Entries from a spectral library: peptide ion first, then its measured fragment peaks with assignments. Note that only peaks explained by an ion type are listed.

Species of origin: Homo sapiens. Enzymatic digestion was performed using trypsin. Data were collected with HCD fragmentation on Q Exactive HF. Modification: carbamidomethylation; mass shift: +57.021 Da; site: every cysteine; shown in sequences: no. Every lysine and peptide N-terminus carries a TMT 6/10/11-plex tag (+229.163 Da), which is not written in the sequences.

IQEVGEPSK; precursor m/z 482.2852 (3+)
157.097 9% internal-VG
159.076 4% internal-GE-CO
185.092 3% internal-PS
187.071 14% internal-GE
230.170 62% intact tag
280.684 21% y_3++
315.259 18% a_1
343.254 38% b_1
376.275 48% y_1
443.317 5% a_2
445.296 4% y_2-H2O
463.307 89% y_2
471.312 55% b_2
542.350 3% y_3-H2O
560.360 64% y_3
572.360 35% a_3
583.328 2% b_3-NH3
600.355 100% b_3
671.392 2% y_4-H2O
671.428 9% a_4
699.423 19% b_4
728.413 2% y_5-H2O
746.424 5% y_5
756.444 28% b_5
857.492 7% a_6
885.486 3% b_6
P(correct): 99%

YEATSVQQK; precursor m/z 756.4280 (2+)
136.076 2% immonium Y
230.170 100% intact tag
365.238 15% a_1
376.275 30% y_1
393.233 19% b_1
486.324 2% y_2-H2O
487.307 4% y_2-NH3
494.281 12% a_2
504.334 16% y_2
522.276 33% b_2
565.318 5% a_3
593.313 15% b_3
614.383 4% y_3-H2O
615.366 8% y_3-NH3
632.393 18% y_3
666.366 5% a_4
676.350 3% b_4-H2O
694.361 17% b_4
731.461 7% y_4
747.422 2% precursor-H2O++
747.915 2% precursor-NH3++
753.398 6% a_5
763.382 15% b_5-H2O
781.393 26% b_5
818.493 10% y_5
852.467 6% a_6
862.450 8% b_6-H2O
880.461 10% b_6
919.540 8% y_6
980.525 2% a_7
990.578 8% y_7
1008.520 10% b_7
1119.620 6% y_8
1136.577 4% b_8
P(correct): 99%

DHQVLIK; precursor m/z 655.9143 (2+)
110.072 28% immonium H
200.139 4% internal-QV-CO
228.134 6% internal-QV
230.170 96% intact tag
266.125 18% internal-HQ
341.218 5% internal-QVL
345.197 95% b_1
365.193 8% internal-HQV
376.276 85% y_1
454.261 32% a_2
478.277 8% internal-HQVL
482.256 51% b_2
489.360 48% y_2
582.320 23% a_3
592.303 5% b_3-H2O
602.444 57% y_3
610.314 100% b_3
646.908 4% precursor-H2O++
647.402 3% precursor-NH3++
681.389 18% a_4
691.372 4% b_4-H2O
701.512 41% y_4
709.383 60% b_4
794.472 8% a_5
812.544 8% y_5-NH3
822.467 56% b_5
829.570 19% y_5
907.556 4% a_6
935.551 18% b_6
966.629 17% y_6
P(correct): 99%